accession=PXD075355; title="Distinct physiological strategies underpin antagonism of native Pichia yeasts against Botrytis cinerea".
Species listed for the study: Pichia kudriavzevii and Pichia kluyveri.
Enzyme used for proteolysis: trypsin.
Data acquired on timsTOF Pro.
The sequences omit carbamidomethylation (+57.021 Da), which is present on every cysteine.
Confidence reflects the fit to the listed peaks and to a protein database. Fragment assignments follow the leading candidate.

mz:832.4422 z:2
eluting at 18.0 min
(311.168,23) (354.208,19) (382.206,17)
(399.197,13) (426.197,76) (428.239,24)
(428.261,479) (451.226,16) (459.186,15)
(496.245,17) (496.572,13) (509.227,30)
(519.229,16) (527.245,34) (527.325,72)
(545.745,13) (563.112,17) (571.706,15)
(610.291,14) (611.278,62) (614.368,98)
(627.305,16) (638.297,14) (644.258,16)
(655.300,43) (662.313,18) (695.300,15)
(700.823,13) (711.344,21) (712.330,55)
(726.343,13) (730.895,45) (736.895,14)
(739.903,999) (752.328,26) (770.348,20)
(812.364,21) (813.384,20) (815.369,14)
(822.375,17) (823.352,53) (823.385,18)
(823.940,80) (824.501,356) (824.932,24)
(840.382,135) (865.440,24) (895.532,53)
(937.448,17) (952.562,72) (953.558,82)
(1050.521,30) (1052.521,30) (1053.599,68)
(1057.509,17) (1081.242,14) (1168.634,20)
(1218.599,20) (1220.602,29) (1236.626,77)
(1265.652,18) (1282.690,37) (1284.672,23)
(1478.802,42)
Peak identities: 382.206 -> b4; 426.197 -> int. PVND; 428.261 -> y4; 496.245 -> b5; 527.245 -> int. PVNDT; 527.325 -> y5; 611.278 -> b6; 614.368 -> y6; 695.300 -> b7-NH3; 712.330 -> b7; 730.895 -> y15-H2O²⁺; 739.903 -> y15²⁺; 752.328 -> b8-NH3; 822.375 -> b9-H2O; 823.352 -> b9-NH3; 823.385 -> b9-H2O isotope; 823.940 -> precursor-NH3²⁺; 824.501 -> y8; 840.382 -> b9; 895.532 -> y9; 937.448 -> b10; 952.562 -> y10; 953.558 -> y10 isotope; 1050.521 -> b11; 1053.599 -> y11; 1168.634 -> y12; 1218.599 -> b13-H2O; 1236.626 -> b13; 1265.652 -> y13-NH3; 1282.690 -> y13; 1478.802 -> y15
Proposed sequence: GQPVNDTGAPISVPVGR (very high, 99%)
Calculated mass: 1662.8689 Da
Backbone bonds with an ion: 11 of 16
Protein match: ATP synthase subunit beta (DAPK24_041870, A0AAV5R7P8)
Position in protein: 97-113
Species: Pichia kluyveri
Order taken from the database: G1-Q2, P3-V4, P14-R17